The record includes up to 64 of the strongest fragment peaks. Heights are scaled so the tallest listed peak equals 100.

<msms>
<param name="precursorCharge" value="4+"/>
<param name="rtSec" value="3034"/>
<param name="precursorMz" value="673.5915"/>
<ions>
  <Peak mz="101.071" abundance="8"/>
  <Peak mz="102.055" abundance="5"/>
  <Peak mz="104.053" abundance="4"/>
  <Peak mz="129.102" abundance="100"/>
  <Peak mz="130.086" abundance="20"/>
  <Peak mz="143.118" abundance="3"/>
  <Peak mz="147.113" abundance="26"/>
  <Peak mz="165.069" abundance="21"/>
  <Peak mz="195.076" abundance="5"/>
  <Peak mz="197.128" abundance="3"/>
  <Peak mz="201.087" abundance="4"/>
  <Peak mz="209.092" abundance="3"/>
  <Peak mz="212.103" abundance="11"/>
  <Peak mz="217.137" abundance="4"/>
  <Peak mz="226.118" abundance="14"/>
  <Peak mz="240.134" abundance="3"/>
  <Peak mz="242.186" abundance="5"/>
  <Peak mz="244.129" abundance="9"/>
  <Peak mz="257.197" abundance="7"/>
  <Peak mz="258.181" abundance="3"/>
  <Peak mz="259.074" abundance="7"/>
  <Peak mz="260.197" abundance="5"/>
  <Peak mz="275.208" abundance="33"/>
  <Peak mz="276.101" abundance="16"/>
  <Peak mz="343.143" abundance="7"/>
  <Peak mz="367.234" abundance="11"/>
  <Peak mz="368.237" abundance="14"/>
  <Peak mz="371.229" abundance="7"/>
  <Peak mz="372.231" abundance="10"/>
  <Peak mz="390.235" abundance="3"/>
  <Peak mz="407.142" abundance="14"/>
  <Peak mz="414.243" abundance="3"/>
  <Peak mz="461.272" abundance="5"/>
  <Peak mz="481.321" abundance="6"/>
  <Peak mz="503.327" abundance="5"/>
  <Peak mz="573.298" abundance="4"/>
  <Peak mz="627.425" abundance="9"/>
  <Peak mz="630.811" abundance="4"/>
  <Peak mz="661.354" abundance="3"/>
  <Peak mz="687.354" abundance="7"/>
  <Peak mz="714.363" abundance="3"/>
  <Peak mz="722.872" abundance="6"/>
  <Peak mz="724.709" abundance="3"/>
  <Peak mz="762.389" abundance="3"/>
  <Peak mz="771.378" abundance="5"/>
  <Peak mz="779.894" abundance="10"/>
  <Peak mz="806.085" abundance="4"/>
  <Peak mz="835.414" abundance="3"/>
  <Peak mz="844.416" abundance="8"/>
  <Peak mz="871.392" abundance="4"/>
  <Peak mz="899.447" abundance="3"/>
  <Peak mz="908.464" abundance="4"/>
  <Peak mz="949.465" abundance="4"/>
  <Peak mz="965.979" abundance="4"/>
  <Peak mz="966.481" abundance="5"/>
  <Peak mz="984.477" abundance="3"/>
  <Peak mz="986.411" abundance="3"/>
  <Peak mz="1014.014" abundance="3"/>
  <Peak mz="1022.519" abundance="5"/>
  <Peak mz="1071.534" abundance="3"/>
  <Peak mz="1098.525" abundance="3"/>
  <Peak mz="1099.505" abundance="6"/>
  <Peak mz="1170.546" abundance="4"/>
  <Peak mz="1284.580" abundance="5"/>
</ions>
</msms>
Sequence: M(+15.99)QMLKLDKENAIDRAEQAEADKK
Estimated probability: 50%
Other candidates: M(+15.99)QMLKLDKENALDRAEQAEADKK 50%
The sequence fits with Ile and with Leu.
Fragment matches under the best match: y1-18 (129.102), y2 (275.208), y1 (147.113), y1-17 (130.086), b2 (276.101), b3 (407.142), b2-64 (212.103), y14^2 (779.894), int DK (244.129), Imm-Q (101.071), y15^2 (844.416), y2-18 (257.197), b3-64 (343.143), b2-17 (259.074), y12^2 (687.354), y13^2 (722.872), y4 (461.272), y17^2 iso1 (966.481), y14-17^2 (771.378), int LK (242.186), Imm-E (102.055), y18^2 (1022.519), y10^2 (573.298), y11^2 (630.811), y21^3 (806.085), y16^2 (908.464), Imm-M (104.053), y17^2 (965.979), int AE (201.087), y19^3 (724.709), y3 (390.235), y18-17^2 (1014.014), y2-17 (258.181), y15-18^2 (835.414), y13-17^2 (714.363), y6 (661.354)

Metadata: The sample is from Homo sapiens. Sample details: material: fibroblast cells; treatment: interleukin 1-beta; extract: nuclear protein fraction; method: data-dependent LC-MS/MS, Q Exactive, label-free. For digestion, trypsin was used. The fragmentation method was HCD.